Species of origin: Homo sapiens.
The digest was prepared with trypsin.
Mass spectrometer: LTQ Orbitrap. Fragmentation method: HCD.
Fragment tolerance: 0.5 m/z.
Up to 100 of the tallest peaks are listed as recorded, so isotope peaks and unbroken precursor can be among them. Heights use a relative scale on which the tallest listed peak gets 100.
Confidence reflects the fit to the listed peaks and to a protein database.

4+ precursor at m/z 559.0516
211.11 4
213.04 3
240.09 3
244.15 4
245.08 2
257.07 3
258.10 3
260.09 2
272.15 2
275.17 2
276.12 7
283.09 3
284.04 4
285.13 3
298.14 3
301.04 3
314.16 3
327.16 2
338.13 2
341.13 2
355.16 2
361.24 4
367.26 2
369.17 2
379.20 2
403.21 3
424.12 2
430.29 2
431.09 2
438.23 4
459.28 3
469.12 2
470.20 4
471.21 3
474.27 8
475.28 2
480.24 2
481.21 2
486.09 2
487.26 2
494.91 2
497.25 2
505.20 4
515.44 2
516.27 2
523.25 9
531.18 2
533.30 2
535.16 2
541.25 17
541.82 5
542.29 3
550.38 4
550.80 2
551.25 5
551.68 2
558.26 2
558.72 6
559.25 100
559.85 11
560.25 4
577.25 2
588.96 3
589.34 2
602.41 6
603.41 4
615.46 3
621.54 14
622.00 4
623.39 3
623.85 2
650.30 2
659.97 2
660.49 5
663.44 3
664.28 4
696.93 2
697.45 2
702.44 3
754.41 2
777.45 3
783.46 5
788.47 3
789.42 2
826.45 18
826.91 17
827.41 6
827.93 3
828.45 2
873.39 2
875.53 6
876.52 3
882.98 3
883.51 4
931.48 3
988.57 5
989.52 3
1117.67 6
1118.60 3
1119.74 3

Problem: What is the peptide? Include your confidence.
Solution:
1. NAADPISGDFKEISSVKLVSR, 99%

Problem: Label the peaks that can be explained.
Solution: 361.24 y3, 474.27 y4, 602.41 y5, 788.47 y7, 875.53 y8, 988.57 y9, 1117.67 y10, 696.93 y12++, 754.41 y13++, 826.45 y15++, 882.98 y16++, 931.48 y17++, 621.54 y17+++, 257.07 b3, 469.12 b5, 244.15 y2-H2O, 240.09 b3-NH3, 355.16 b4-NH3, 475.28 y4 isotope, 789.42 y7 isotope, 876.52 y8 isotope, 989.52 y9 isotope, 1118.60 y10 isotope